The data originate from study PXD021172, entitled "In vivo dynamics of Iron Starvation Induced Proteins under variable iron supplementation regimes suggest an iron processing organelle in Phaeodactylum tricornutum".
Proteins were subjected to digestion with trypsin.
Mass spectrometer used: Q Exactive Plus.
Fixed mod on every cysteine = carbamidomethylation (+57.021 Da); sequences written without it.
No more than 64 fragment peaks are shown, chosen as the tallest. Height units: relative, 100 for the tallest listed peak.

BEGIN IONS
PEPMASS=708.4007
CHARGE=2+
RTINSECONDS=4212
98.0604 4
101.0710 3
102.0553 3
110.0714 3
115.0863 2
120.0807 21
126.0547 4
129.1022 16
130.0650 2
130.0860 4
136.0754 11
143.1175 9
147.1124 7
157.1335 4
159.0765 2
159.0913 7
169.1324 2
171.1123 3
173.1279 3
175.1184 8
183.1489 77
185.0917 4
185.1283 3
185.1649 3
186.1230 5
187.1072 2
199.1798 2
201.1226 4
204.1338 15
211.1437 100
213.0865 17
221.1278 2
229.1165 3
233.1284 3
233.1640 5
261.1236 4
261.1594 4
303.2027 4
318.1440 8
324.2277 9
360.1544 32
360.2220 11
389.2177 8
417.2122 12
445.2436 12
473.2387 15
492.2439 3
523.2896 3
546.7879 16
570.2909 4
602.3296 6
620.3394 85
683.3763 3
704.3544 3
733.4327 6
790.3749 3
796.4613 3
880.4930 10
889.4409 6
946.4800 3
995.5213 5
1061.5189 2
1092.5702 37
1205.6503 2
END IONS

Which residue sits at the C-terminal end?
It is lysine (K).

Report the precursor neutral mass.
Multiplying (m/z − 1.00728) by 2 gives a neutral mass of 1414.787 Da.

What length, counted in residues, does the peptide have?
Number of residues: 13.

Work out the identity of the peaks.
imm(F): 120.08
y1-H2O: 129.10
y1-NH3: 130.09
imm(Y): 136.08
y1: 147.11
a2: 183.15
int(PD-CO): 185.09
y2-H2O: 186.12
y2-NH3: 187.11
y2: 204.13
b2: 211.14
int(PD): 213.09
int(PY-CO): 233.13
int(FI-CO): 233.16
int(PY): 261.12
int(FI): 261.16
y3: 303.20
int(PYG): 318.14
b3: 324.23
int(PDF): 360.15
y4: 360.22
int(PYGV): 417.21
int(IPDF): 473.24
y5: 523.29
y10^2: 546.79
int(PIPDF): 570.29
y6: 620.34
b6: 683.38
b7: 796.46
y8: 880.49
y9: 995.52
y10: 1092.57
y11: 1205.65

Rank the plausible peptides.
IPIPDFIPYGVGK
Reliability: 99%

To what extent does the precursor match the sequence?
The calculated m/z is 708.4003, so the error is +0.6 ppm.

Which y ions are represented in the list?
y1, y2, y3, y4, y5, y6, y8, y9, y10 and y11.

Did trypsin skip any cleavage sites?
No missed sites.